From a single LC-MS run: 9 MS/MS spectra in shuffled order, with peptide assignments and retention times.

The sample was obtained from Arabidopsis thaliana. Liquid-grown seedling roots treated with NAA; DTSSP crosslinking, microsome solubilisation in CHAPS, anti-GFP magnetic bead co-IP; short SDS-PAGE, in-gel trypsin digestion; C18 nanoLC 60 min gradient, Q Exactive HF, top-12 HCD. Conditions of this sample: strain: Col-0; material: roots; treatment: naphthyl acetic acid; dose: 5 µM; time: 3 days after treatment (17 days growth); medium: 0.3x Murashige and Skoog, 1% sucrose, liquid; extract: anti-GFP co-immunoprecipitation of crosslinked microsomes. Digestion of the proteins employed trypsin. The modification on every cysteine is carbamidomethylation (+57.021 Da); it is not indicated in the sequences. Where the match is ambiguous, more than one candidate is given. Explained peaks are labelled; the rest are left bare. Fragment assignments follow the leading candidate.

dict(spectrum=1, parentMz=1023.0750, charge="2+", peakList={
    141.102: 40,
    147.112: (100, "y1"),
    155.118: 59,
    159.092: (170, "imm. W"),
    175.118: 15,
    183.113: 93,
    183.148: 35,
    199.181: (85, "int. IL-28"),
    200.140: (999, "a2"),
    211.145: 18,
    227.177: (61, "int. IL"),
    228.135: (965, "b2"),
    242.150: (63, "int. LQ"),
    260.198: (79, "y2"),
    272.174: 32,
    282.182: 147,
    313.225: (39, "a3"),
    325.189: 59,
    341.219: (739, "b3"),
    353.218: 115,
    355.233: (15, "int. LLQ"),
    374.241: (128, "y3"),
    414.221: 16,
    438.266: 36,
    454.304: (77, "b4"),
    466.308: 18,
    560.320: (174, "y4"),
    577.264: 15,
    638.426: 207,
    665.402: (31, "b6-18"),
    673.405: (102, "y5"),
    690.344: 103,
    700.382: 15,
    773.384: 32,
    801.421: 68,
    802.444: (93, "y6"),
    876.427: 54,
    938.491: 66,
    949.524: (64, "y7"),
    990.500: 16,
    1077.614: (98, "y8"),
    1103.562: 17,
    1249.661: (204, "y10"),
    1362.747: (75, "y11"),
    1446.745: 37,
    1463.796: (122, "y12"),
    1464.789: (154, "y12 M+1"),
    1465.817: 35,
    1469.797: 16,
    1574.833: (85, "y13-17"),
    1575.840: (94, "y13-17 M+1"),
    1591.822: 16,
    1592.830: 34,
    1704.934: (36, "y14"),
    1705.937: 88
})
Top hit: NILLQTIGDKFELWNLK (almost certain)
Eluted at 96.7 min

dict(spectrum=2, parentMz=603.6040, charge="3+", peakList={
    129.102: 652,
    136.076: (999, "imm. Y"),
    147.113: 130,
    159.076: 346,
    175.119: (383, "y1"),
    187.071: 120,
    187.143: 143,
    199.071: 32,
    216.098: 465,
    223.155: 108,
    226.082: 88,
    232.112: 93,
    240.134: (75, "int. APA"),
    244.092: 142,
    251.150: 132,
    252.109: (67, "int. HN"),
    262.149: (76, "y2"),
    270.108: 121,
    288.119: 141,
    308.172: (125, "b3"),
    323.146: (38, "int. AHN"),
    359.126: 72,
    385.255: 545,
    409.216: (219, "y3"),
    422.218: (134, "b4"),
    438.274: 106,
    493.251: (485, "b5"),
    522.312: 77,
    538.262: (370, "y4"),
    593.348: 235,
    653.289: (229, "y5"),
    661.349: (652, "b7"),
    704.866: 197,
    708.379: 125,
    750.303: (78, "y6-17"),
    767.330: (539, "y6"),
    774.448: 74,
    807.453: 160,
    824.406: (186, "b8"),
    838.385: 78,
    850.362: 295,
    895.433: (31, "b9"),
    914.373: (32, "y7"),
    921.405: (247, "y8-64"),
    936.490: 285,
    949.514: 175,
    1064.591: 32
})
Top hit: VAHNAPAYAM(ox)NDEFSR (almost certain)
Eluted at 38.7 min

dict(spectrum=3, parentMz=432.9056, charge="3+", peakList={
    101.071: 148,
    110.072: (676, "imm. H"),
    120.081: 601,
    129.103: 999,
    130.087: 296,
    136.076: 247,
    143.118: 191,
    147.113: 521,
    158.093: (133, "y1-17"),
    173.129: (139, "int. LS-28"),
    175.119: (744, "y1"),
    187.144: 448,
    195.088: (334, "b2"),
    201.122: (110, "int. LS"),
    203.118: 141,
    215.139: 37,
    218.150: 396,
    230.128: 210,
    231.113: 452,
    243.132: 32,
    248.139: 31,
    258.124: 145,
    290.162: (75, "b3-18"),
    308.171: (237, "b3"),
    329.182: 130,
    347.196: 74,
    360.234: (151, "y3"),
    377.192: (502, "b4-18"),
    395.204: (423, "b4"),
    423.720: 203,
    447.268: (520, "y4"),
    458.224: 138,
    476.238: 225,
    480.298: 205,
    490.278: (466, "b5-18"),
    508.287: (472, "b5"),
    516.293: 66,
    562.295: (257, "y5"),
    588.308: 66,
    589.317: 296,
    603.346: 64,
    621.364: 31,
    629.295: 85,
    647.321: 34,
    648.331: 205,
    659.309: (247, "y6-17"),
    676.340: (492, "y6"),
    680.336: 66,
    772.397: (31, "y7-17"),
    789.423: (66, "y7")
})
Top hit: HGLSILNDSGKR (almost certain)
Eluted at 33.6 min

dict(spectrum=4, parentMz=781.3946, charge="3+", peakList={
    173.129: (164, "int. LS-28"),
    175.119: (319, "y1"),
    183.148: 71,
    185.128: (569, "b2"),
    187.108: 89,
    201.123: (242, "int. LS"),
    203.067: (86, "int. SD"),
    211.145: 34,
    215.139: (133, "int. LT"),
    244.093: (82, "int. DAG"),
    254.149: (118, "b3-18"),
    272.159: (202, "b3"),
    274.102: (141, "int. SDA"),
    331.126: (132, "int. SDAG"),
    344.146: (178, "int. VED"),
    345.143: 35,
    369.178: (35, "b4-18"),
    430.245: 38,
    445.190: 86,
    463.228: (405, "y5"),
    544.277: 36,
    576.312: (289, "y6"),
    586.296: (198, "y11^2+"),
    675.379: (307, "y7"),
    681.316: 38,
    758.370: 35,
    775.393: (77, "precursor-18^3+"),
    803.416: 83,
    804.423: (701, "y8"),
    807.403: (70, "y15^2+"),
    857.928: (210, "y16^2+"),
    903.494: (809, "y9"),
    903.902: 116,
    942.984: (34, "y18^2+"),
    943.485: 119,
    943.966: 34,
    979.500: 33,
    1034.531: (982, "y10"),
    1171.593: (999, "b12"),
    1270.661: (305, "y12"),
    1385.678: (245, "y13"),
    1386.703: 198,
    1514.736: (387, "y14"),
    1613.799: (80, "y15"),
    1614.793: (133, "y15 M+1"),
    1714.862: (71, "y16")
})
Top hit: ALSDAGLTVEDVHMVEVIGSGSR (almost certain)
Eluted at 80.7 min

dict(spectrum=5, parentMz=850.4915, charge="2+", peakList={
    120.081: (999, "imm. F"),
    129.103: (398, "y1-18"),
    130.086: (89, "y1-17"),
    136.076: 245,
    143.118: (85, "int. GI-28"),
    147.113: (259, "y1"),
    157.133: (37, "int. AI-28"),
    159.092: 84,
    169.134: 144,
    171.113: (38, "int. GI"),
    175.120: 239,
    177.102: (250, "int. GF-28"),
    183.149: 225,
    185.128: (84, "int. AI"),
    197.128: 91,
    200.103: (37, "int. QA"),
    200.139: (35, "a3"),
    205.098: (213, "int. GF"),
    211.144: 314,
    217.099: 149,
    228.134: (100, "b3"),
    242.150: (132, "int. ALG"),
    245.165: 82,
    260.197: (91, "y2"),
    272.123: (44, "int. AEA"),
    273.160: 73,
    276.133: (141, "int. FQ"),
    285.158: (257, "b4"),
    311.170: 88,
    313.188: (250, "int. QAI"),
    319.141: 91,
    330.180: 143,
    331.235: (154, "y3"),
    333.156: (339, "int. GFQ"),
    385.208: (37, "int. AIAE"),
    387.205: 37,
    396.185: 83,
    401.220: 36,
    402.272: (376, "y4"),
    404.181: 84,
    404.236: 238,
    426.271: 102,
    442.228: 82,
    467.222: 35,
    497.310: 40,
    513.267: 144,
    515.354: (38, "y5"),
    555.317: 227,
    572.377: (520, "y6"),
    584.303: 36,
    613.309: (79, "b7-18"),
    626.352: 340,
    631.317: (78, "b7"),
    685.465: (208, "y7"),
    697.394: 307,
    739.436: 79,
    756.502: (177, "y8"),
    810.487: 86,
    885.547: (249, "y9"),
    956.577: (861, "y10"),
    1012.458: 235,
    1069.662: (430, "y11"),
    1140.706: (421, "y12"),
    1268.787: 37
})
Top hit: GGIGFQAIAEALGLAAIK (almost certain)
Eluted at 100.7 min

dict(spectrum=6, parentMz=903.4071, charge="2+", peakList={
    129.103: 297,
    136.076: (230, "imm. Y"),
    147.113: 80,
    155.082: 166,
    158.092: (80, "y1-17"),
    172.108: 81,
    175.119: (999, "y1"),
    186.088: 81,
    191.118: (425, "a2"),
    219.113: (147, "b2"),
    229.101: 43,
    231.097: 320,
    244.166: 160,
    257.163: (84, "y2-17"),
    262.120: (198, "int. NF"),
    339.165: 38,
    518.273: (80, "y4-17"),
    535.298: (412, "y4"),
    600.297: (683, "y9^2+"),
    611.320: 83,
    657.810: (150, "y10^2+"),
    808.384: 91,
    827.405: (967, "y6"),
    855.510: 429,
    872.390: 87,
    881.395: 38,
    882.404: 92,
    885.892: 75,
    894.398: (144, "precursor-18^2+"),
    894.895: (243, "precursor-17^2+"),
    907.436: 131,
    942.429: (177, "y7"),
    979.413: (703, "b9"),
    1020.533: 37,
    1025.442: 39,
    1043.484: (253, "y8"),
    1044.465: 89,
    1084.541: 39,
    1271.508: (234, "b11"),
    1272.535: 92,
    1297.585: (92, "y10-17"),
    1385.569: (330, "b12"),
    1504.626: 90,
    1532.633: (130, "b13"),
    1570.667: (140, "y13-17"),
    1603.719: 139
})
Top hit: AFGSEDRTDYENFVR (almost certain)
Eluted at 58.2 min

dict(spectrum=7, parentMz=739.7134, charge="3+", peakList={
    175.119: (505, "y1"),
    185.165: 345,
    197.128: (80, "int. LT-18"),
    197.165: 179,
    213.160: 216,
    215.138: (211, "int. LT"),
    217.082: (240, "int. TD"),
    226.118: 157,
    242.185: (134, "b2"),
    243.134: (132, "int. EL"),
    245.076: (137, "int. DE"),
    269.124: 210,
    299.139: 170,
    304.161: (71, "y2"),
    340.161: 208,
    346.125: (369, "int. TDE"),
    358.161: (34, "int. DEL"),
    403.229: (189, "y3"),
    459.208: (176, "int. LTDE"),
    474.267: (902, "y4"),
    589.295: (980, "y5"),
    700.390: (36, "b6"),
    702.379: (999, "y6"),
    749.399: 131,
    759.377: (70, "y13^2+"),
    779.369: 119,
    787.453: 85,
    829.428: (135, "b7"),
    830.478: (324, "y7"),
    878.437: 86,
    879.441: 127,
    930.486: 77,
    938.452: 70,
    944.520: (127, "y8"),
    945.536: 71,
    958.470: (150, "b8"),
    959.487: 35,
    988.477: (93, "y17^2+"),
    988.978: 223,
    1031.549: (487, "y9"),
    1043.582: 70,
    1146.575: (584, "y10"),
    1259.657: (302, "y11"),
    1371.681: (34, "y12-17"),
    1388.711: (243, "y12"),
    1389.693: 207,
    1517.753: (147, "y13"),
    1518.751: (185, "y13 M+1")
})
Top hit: KLTDELEELDSNKLDAVER (almost certain)
Eluted at 67.1 min

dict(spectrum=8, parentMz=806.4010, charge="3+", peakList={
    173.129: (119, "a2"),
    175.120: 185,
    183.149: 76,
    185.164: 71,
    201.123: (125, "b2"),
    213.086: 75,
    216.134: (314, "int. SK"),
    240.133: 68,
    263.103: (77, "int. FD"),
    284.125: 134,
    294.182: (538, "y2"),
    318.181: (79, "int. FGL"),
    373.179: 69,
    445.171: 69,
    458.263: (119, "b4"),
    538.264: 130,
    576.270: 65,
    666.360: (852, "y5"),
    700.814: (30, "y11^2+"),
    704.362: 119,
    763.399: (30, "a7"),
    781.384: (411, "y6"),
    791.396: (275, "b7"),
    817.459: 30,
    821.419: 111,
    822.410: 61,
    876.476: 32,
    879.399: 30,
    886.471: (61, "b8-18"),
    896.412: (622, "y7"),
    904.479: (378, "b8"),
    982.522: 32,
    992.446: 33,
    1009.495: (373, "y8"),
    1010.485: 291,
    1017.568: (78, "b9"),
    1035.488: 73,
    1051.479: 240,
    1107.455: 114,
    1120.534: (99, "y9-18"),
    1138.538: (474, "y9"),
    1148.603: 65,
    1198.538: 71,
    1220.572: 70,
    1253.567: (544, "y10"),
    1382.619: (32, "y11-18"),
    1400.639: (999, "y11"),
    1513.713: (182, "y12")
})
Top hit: ISKEEFGLIFDELDDTRDFK (almost certain)
Eluted at 88.9 min

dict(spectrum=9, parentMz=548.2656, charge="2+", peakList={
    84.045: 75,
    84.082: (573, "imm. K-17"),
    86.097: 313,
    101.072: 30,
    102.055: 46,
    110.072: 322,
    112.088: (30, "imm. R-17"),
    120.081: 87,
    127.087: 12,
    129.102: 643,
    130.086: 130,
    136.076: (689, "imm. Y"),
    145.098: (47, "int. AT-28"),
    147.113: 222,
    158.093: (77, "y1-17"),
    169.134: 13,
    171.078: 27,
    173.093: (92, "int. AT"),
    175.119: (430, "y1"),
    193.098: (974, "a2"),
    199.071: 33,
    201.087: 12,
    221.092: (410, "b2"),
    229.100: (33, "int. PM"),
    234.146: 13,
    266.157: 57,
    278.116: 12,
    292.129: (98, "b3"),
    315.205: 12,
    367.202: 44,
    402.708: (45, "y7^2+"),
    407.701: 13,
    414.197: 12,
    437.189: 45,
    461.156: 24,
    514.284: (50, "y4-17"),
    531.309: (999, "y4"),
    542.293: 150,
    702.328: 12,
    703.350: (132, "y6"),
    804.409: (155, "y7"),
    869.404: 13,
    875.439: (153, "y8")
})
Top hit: GYATGDPMKR (almost certain)
Eluted at 28.2 min